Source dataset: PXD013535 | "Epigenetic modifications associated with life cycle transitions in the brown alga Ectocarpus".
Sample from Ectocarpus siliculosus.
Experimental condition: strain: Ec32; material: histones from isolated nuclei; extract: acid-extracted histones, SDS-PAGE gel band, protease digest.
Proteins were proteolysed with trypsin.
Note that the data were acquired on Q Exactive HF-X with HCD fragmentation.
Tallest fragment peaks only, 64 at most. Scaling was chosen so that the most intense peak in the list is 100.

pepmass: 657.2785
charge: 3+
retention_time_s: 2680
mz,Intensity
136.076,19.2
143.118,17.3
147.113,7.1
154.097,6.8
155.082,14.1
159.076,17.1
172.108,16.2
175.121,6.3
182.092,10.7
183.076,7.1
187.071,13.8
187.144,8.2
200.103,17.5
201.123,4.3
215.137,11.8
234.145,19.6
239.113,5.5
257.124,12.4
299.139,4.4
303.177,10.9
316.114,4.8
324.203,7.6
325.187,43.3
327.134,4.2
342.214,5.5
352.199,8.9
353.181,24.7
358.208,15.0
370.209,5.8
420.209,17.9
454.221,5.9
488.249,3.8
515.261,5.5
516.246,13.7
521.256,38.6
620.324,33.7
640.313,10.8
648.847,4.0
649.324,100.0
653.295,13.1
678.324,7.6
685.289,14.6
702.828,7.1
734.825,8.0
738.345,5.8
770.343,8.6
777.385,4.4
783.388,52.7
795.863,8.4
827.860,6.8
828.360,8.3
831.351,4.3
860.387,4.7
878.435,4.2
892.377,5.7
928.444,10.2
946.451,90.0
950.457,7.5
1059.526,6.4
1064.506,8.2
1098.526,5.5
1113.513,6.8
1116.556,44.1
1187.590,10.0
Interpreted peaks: 159.076 [a2], 175.121 [y1], 187.071 [b2], 303.177 [y3], 316.114 [b3], 454.221 [y8²⁺], 653.295 [y12-CH4SO²⁺], 685.289 [y12²⁺], 702.828 [y13-CH4SO²⁺], 734.825 [y13²⁺], 738.345 [y14-CH4SO²⁺], 770.343 [y14²⁺], 795.863 [y15-CH4SO²⁺], 827.860 [y15²⁺], 828.360 [y15²⁺+i], 892.377 [y16²⁺]
ID: DAEDAVAEM[Oxidation]DGREFDGAR
Estimated confidence: 0.90
PTMs: oxidation on M9; Chemical formula: C78H120N24O34S; Cleavages seen: 8 of 17; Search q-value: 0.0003; Protein's organism: Ectocarpus siliculosus; Observed mass: 1968.814 Da